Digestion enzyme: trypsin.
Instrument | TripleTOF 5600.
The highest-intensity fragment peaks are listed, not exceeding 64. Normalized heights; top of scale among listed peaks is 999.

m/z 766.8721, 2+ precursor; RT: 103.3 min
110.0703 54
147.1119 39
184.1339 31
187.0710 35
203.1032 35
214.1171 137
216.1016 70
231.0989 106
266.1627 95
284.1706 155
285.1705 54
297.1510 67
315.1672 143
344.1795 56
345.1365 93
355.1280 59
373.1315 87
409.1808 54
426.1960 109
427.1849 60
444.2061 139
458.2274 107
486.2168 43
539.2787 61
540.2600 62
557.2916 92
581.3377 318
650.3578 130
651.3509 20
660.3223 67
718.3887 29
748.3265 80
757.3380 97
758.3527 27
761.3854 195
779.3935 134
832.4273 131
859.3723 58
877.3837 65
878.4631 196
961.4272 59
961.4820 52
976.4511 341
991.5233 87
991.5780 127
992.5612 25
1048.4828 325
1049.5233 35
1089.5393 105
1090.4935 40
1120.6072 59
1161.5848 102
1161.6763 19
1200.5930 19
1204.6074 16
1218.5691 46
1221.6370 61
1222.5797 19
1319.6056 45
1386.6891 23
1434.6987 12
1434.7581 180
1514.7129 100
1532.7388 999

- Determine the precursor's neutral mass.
  Computed: 1531.730 Da. Method: (m/z − 1.00728) × 2.

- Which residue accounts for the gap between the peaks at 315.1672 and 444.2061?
  The gap equals 129.0389 and corresponds to glutamate (E), which has a residue mass of 129.0426.

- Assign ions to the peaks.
  y1: 147.11
y2: 284.17
y5: 581.34
y6: 748.33
y7: 877.38
y8: 976.45
y9: 1089.54
y10: 1218.57
y11: 1319.61
y11(2+): 660.32
b2: 214.12
b3: 315.17
b4: 444.21
b5: 557.29
y6-H3PO4: 650.36
y7-H3PO4: 779.39
y7-H2O: 859.37
y8-H3PO4: 878.46
y10-H3PO4: 1120.61
y11-H3PO4: 1221.64
b3-H2O: 297.15
b4-H2O: 426.20
b4-NH3: 427.18
b5-H2O: 539.28
b5-NH3: 540.26
parent-NH3(2+): 758.35
parent: 1532.74
int TE-CO: 203.10
int TE: 231.10
int TEI: 344.18
int NTE: 345.14
imm H: 110.07

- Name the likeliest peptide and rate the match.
  VNTEIVES(+79.97)PSIHK [98%]

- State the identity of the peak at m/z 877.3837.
  That peak, m/z 877.3837, is y7: the last 7 residues (ESPSIHK), charge 1+.

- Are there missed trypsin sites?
  It has none.